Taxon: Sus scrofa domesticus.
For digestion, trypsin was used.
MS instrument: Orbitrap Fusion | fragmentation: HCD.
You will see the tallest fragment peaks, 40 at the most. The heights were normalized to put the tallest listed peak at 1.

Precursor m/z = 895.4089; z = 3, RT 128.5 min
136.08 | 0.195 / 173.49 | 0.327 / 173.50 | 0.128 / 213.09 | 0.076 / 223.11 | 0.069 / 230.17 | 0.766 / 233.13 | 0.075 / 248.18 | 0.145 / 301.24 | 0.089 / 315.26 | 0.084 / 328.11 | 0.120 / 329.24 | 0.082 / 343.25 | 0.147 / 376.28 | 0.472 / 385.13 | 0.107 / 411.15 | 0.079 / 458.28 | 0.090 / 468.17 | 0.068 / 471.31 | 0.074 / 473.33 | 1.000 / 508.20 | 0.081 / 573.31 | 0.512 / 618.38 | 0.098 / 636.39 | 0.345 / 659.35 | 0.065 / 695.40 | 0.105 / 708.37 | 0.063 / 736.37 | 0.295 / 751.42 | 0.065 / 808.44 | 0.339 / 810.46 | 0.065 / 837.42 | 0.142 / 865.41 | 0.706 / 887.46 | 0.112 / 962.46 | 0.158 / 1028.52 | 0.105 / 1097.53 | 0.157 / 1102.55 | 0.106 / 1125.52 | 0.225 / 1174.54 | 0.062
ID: [+229.1629]-VEDYEPYPDDGM[+15.9949]GYGDYPK[+229.1629] [near certain, 99%]
Chemical formula: C115[13C]8H172N22[15N]2O41S
Theoretical neutral mass: 2683.2042 Da
Explained intensity: 78%
Residues whose order the peaks leave open: P8-M12, G13-Y14
Peak labels: 473.33 = y(2)+, 230.17 = whole tag, 865.41 = b(5)+, 573.31 = b(3)+, 376.28 = y(1)+, 636.39 = y(3)+, 808.44 = y(5)+, 736.37 = b(4)+, 1125.52 = b(7)+, 136.08 = imm(Y), 962.46 = b(6)+, 1097.53 = a(7)+, 837.42 = a(5)+, 328.11 = int. PDD, 385.13 = int. PDDG, 1028.52 = y(7)+, 618.38 = y(3)-H2O+, 458.28 = b(2)+, 301.24 = a(1)+, 329.24 = b(1)+, 213.09 = int. PD, 751.42 = y(4)+, 708.37 = a(4)+